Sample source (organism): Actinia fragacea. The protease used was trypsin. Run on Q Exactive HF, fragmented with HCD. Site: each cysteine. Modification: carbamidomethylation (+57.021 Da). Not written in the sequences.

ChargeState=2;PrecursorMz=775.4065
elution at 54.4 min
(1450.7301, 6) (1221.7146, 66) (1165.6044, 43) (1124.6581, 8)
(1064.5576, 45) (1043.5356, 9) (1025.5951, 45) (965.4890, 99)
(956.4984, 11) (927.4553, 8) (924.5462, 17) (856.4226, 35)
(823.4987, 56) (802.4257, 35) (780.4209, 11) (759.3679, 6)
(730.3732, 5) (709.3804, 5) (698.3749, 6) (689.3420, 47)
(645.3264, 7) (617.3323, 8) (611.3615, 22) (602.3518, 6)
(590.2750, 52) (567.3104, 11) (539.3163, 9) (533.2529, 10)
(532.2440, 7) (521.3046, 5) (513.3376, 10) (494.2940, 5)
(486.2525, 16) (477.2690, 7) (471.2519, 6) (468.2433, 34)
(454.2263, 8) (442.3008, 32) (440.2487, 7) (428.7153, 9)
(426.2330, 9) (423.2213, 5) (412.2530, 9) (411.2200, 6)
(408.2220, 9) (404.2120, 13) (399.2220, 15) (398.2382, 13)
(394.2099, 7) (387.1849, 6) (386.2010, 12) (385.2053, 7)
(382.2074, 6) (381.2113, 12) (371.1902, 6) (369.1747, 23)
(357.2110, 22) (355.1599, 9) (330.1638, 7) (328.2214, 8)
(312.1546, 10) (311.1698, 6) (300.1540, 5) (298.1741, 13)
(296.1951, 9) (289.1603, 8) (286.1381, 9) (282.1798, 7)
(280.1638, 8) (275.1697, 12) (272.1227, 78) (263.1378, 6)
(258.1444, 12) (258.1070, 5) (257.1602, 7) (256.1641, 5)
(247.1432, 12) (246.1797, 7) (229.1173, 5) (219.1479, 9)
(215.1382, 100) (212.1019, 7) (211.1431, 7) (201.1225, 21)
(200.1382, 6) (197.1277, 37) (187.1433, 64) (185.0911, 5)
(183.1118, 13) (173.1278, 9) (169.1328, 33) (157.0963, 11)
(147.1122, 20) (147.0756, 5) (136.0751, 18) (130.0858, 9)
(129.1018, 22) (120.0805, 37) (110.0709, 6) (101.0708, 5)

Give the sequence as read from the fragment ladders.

With m/z 775.4065 and charge 2+, the precursor has a neutral mass of 1548.798 Da.

The y ladder begins at 19.018 (water plus a proton) and is read from the C-terminus:
y1 147.1122: +128.0944 = K
y2 275.1697: +128.0575 = Q
y3 404.2120: +129.0423 = E
y4 533.2529: +129.0409 = E
y5 590.2750: +57.0221 = G
y6 689.3420: +99.0670 = V
y7 802.4257: +113.0837 = L/I
y8 965.4890: +163.0633 = Y
y9 1064.5576: +99.0686 = V
y10 1165.6044: +101.0468 = T
y(n) 1450.7301: +285.1257 = possibly E + R
Difference between MH+ and the last y ion: 99.08 = V

b series, N-terminal residue first, counted from a proton (1.007):
b(n) 157.0963: +156.0890 = possibly R, or G + V
b(n) 272.1227: +115.0264 = D
b(n) 385.2053: +113.0826 = L/I
b(n) 486.2525: +101.0472 = T

The complement of y 1450.7301 lies 57.01 from b 157.0963: G

The peptide comes out as VGDLTVYIVGEEQK, calculated mass 1548.804 Da. Telling L from I takes more than these masses.

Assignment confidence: 99%
What each peak is: y1 = 147.1122; y2 = 275.1697; y3 = 404.2120; y4 = 533.2529; y5 = 590.2750; y6 = 689.3420; y7 = 802.4257; y8 = 965.4890; y9 = 1064.5576; y10 = 1165.6044; y13 = 1450.7301; b2 = 157.0963; b3 = 272.1227; b4 = 385.2053; b5 = 486.2525; y1-NH3 = 130.0858; y2-H2O = 257.1602; y2-NH3 = 258.1444; y3-H2O = 386.2010; y3-NH3 = 387.1849; b5-H2O = 468.2433; b6-H2O = 567.3104; b7-H2O = 730.3732; a2 = 129.1018; a4 = 357.2110; int. GDL = 286.1381; int. DLT-H2O = 312.1546; int. DLT = 330.1638; int. IVGE = 399.2220; int. LTVY = 477.2690; imm. Q = 101.0708; imm. Y = 136.0751
Another precursor seems to contribute: YGIDATNVGDEGGFAPNIQDNR (3+), giving y2 = 289.1603; y4 = 532.2440; y5 = 645.3264; y6 = 759.3679; y7 = 856.4226; y8 = 927.4553